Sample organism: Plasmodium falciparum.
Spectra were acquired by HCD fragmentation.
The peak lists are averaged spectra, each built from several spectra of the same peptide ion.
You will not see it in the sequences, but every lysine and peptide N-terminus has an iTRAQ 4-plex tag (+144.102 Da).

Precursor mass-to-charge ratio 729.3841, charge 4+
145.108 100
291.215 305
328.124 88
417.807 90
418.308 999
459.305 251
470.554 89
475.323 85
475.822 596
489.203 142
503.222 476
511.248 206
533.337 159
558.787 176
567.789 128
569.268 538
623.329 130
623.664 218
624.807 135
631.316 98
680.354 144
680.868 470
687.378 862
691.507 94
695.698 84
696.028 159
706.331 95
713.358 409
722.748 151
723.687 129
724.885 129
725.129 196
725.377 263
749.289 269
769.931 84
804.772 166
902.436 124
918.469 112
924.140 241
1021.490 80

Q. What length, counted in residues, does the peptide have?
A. Residues: 19.

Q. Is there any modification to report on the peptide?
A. No, none.

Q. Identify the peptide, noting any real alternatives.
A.
#1 ENDMDKINQSGNTNDDKKK	confident

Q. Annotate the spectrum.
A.
291.215 → y1
418.308 → y3^2+
475.822 → y4^2+
533.337 → y5^2+
769.931 → y10^2+
722.748 → y14^3+
804.772 → y16^3+
503.222 → b3
749.289 → b5
1021.490 → b6
511.248 → b6^2+
567.789 → b7^2+
624.807 → b8^2+
558.787 → b7-18^2+
724.885 → p-18^4+
725.129 → p-17^4+
145.108 → whole tag
725.377 → p-17^4+ isotope

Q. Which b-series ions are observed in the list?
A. b3, b5, b6, b7 and b8.